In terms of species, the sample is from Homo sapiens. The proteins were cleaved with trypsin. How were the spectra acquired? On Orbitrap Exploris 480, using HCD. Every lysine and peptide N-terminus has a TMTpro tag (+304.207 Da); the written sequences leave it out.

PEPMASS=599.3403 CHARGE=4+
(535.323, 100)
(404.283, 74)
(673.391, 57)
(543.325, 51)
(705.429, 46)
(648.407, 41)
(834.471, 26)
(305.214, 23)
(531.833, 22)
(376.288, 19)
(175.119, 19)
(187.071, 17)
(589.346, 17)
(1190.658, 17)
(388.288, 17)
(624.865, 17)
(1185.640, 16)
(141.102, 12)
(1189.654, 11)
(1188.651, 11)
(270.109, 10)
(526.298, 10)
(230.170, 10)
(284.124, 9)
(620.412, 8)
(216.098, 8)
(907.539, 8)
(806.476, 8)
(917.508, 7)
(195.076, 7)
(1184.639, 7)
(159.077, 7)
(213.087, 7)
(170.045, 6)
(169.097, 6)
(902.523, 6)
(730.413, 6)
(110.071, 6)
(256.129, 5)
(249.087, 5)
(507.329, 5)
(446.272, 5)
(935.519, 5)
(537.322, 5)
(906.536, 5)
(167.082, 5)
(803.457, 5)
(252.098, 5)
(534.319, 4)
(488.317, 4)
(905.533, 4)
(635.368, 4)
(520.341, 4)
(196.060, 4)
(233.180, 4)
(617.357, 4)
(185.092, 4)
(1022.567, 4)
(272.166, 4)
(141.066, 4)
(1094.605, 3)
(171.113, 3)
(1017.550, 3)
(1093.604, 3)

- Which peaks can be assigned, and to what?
  141.066: int(GT-H2O), 141.102: int(PA-CO), 159.077: int(GT), 169.097: int(PA), 171.113: int(LG), 175.119: y1, 187.071: int(GE), 216.098: int(TN), 256.129: int(PGT), 272.166: y5++, 284.124: int(PAD), 305.214: tag ion, 376.288: a1, 404.283: b1, 446.272: y4, 488.317: y6++, 507.329: a2, 520.341: int(SK), 526.298: y5-NH3, 531.833: y7++, 535.323: b2, 543.325: y5, 589.346: y8++, 617.357: int(DSK-H2O), 620.412: a3, 624.865: y9++, 635.368: int(DSK), 648.407: b3, 673.391: y10++, 705.429: b4, 730.413: y11++, 803.457: int(PADSK), 806.476: a5, 834.471: b5, 917.508: b6-H2O, 935.519: b6

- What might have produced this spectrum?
  VMLGETNPADSKPGTIR, 99%

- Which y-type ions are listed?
  y1, y4, y5, y6, y7, y8, y9, y10 and y11.

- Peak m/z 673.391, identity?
  Assignment for m/z 673.391: y10++, i.e. the last 10 residues (PADSKPGTIR), charge 2+.

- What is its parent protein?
  Putative nucleoside diphosphate kinase (NME2P1, O60361), residues 74 to 90; number of other genes with the same peptide: 2.

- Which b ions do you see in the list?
  b1, b2, b3, b4, b5 and b6.